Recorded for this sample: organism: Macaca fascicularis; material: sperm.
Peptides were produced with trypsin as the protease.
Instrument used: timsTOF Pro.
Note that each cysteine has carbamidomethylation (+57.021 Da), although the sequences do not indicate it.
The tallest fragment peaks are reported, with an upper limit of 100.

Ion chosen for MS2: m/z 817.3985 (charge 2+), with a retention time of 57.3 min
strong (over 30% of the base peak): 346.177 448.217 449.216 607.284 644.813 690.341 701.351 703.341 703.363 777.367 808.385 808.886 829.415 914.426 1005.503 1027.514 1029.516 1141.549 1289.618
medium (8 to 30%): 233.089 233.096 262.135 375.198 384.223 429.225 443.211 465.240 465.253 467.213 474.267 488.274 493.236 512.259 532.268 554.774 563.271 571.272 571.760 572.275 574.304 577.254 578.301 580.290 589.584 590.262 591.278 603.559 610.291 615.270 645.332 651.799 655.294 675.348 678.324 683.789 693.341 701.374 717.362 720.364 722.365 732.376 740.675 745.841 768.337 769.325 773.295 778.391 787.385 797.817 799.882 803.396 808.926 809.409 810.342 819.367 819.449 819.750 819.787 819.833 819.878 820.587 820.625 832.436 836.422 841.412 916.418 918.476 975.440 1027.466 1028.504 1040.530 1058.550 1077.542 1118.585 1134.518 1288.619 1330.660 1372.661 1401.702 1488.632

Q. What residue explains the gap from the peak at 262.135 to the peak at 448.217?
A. Peak-to-peak difference 186.082; matches tryptophan (W), residue mass 186.079.

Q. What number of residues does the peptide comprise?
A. It contains 13 residues.

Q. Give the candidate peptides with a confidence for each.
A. TMLFNIHSLEWDK 99%

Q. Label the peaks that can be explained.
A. 233.096 [b_2] | 262.135 [y_2] | 346.177 [b_3] | 375.198 [internal-LFN] | 429.225 [b_7(2+)] | 448.217 [y_3] | 493.236 [b_4] | 512.259 [internal-FNIH] | 571.272 [y_9(2+)] | 577.254 [y_4] | 590.262 [b_5-NH3] | 607.284 [b_5] | 644.813 [y_10(2+)] | 678.324 [b_11-NH3(2+)] | 690.341 [y_5] | 701.351 [y_11(2+)] | 703.341 [b_6-NH3] | 720.364 [b_6] | 777.367 [y_6] | 808.385 [precursor-H2O(2+)] | 808.886 [precursor-NH3(2+)] | 914.426 [y_7] | 1027.514 [y_8] | 1040.530 [b_9-NH3] | 1141.549 [y_9] | 1288.619 [y_10] | 1372.661 [b_11] | 1401.702 [y_11]